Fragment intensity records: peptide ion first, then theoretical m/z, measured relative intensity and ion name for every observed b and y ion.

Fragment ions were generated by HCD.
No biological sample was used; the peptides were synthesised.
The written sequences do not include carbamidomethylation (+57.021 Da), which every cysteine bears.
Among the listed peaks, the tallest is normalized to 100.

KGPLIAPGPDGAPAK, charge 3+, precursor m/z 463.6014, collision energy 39
147.113	27	y(1)
186.124	4	b(2)
218.150	14	y(2)
283.176	2	b(3)
315.203	100	y(3)
328.174	21	y(7)++
356.685	2	y(8)++
386.240	6	y(4)
396.261	31	b(4)
405.211	12	y(9)++
443.261	35	y(5)
509.345	29	b(5)
558.288	25	y(6)
580.382	32	b(6)
655.341	21	y(7)
712.362	34	y(8)
734.456	11	b(8)
809.415	12	y(9)

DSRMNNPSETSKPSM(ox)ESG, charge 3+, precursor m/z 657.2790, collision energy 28
163.071	34	y(2)
292.114	5	y(3)
359.167	3	b(3)
359.650	16	b(6)++
408.177	14	b(7)++
439.149	1	y(4)
451.693	21	b(8)++
470.208	3	y(9)++
490.208	3	b(4)
516.214	11	b(9)++
566.738	9	b(10)++
604.251	12	b(5)
610.254	1	b(11)++
623.234	34	y(6)
626.772	21	y(12)++
674.302	2	b(12)++
718.294	100	b(6)
751.329	9	y(7)
766.344	2	b(14)++
838.361	22	y(8)
839.862	10	b(15)++
884.385	6	y(16)++
902.378	11	b(8)
904.383	40	b(16)++
939.409	33	y(9)
1031.421	15	b(9)
1068.451	24	y(10)
1132.469	5	b(10)
1155.483	4	y(11)
1219.501	5	b(11)
1347.596	1	b(12)

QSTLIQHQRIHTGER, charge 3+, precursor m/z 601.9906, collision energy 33
175.119	17	y(1)
216.098	9	b(2)
317.146	3	b(3)
361.183	5	y(3)
434.741	8	y(7)++
462.231	8	y(4)
498.770	21	y(8)++
567.300	51	y(9)++
599.290	10	y(5)
631.329	100	y(10)++
671.372	2	b(6)
687.871	95	y(11)++
712.374	6	y(6)
744.413	42	y(12)++
794.937	78	y(13)++
838.453	39	y(14)++
936.490	2	b(8)

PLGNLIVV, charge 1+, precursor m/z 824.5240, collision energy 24
268.166	2	b(3)
382.208	13	b(4)
495.293	42	b(5)
608.377	100	b(6)
614.387	2	y(6)
707.445	72	b(7)

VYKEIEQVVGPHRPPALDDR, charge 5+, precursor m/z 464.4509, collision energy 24
175.119	22	y(1)
263.139	6	b(2)
290.146	22	y(2)
391.876	11	y(10)+++
405.173	6	y(3)
410.883	39	y(11)+++
443.906	28	y(12)+++
476.928	22	y(13)+++
519.615	11	y(14)+++
520.277	17	b(4)
538.783	11	y(9)++
562.629	6	y(15)+++
587.310	39	y(10)++
600.323	11	y(16)+++
600.997	11	b(16)+++
615.821	100	y(11)++
643.338	22	y(17)+++
665.355	61	y(12)++
714.889	11	y(13)++
843.440	6	y(15)++
890.462	17	b(7)

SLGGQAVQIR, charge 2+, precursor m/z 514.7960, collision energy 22
175.119	7	y(1)
201.123	44	b(2)
258.145	8	b(3)
288.203	7	y(2)
315.166	4	b(4)
357.716	3	y(6)++
414.738	15	y(8)++
416.262	19	y(3)
443.225	6	b(5)
471.280	7	y(9)++
514.262	13	b(6)
586.367	31	y(5)
613.330	4	b(7)
714.426	9	y(6)
741.389	2	b(8)
771.447	12	y(7)
828.469	100	y(8)
854.473	2	b(9)

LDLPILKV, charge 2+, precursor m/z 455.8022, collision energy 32
118.086	9	y(1)
229.118	85	b(2)
246.181	57	y(2)
285.205	34	y(5)++
342.202	10	b(3)
359.265	44	y(3)
439.255	22	b(4)
472.349	12	y(4)
552.339	10	b(5)
569.402	100	y(5)
682.486	25	y(6)
797.513	21	y(7)

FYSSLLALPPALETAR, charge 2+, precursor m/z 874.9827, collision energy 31
175.119	3	y(1)
311.139	5	b(2)
347.204	2	y(3)
398.171	2	b(3)
427.740	2	y(8)++
598.287	2	b(5)
711.371	1	b(6)
757.420	4	y(7)
782.408	2	b(7)
854.473	100	y(8)
967.557	23	y(9)
1038.594	30	y(10)
1151.678	19	y(11)
1264.762	3	y(12)
1351.794	2	y(13)
1438.826	3	y(14)

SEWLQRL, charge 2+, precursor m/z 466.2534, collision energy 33
132.102	6	y(1)
217.082	21	b(2)
288.203	9	y(2)
358.216	2	y(5)++
403.161	6	b(3)
416.262	49	y(3)
529.346	73	y(4)
715.425	100	y(5)
800.405	2	b(6)
844.468	2	y(6)